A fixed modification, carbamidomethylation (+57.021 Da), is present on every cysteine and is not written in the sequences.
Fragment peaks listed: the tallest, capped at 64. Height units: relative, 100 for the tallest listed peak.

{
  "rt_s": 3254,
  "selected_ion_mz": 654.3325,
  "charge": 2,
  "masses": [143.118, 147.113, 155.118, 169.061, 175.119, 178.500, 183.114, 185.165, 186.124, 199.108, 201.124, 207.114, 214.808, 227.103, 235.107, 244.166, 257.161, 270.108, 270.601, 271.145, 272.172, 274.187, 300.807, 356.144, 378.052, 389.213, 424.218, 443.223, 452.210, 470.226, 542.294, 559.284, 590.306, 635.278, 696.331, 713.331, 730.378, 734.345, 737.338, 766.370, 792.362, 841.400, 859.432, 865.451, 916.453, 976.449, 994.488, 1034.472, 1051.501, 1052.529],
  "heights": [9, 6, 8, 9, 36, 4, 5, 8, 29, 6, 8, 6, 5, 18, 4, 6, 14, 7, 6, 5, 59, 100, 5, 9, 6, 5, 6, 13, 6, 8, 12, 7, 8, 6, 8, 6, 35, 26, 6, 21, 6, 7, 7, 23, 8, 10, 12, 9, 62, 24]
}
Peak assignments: 175.119 [y1] | 274.187 [y2] | 389.213 [y3] | 766.370 [y6] | 865.451 [y7] | 994.488 [y8] | 1051.501 [y9] | 590.306 [y10^2] | 257.161 [b3] | 443.223 [b5] | 542.294 [b6] | 1034.472 [b10] | 424.218 [y7-H2O^2] | 183.114 [int(VT-H2O)] | 186.124 [int(GK)] | 201.124 [int(VT)]
Call: AGKGEVTFEDVR 0.99
PTMs: none; Share of listed intensity explained: 51%; Bonds covered: 8 of 11; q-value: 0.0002; Observed mass: 1306.650 Da; Order taken from the database: A1-G2, T7-E9

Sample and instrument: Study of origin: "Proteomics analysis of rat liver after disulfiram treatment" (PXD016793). The origin of the sample is Rattus norvegicus. Sample details: strain: Sprague-Dawley; material: liver; treatment: none (standard diet alone); dose: 0 mg/kg body weight; medium: standard diet; time: 12 weeks. Proteins were subjected to digestion with trypsin. The spectra come from Q Exactive, and fragmentation was by HCD.